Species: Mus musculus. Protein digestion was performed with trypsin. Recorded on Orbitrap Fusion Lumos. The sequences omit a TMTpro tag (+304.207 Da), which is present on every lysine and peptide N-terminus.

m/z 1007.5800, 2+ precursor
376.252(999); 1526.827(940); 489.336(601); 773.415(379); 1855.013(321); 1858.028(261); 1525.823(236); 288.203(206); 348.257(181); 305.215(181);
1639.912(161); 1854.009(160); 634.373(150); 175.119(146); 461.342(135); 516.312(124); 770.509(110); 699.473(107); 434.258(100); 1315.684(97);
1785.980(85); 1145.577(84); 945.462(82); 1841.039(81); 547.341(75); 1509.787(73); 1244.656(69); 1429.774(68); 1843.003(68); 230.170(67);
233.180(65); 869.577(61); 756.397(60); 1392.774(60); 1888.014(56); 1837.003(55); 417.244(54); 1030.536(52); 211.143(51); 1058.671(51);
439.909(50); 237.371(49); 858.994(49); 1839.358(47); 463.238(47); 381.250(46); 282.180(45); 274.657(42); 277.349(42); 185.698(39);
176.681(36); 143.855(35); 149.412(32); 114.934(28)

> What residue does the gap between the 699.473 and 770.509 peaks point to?
Spacing 71.036 -> alanine (A), residue mass 71.037.

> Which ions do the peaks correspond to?
y1 = 175.119, y2 = 288.203, y3 = 417.244, y4 = 516.312, y6 = 773.415, y8 = 945.462, y10 = 1145.577, y11 = 1244.656, y12 = 1315.684, y14 = 1525.823, b1 = 376.252, b2 = 489.336, b4 = 699.473, b5 = 770.509, b6 = 869.577, a1 = 348.257, a2 = 461.342, LP internal = 211.143, PLA internal = 282.180, PLAV internal = 381.250, whole tag = 305.215

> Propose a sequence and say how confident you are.
ALPLAVTVGDQEVELR
Confidence: very high
Other candidates: none found